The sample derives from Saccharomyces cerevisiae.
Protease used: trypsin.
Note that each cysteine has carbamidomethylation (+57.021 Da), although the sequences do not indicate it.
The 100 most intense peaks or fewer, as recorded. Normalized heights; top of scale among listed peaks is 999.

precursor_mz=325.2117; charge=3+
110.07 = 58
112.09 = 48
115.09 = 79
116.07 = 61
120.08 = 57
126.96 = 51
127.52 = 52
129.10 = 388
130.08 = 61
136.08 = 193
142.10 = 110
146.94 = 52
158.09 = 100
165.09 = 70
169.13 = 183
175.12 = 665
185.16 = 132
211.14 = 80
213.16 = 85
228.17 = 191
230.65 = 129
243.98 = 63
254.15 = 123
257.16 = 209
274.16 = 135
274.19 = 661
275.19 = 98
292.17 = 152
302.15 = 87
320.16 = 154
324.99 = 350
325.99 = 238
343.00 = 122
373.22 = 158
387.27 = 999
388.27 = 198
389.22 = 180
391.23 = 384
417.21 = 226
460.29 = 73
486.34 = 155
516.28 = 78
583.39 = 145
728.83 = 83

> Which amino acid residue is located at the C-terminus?
R, that is, arginine.

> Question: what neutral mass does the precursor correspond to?
972.613 Da [(m/z − 1.00728) × 3].

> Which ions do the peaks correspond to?
175.12	y1
274.19	y2
387.27	y3
486.34	y4
583.39	y5
228.17	b2
391.23	b3
158.09	y1-NH3
257.16	y2-NH3
211.14	b2-NH3
373.22	b3-H2O
185.16	internal VI-CO
213.16	internal VI
292.17	internal KY
389.22	internal KYP
112.09	imm R-NH3
136.08	imm Y
275.19	y2 iso1
388.27	y3 iso1

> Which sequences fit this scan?
VKYPVIVR
Confidence in the match: high, 98%
Lower-ranked matches: -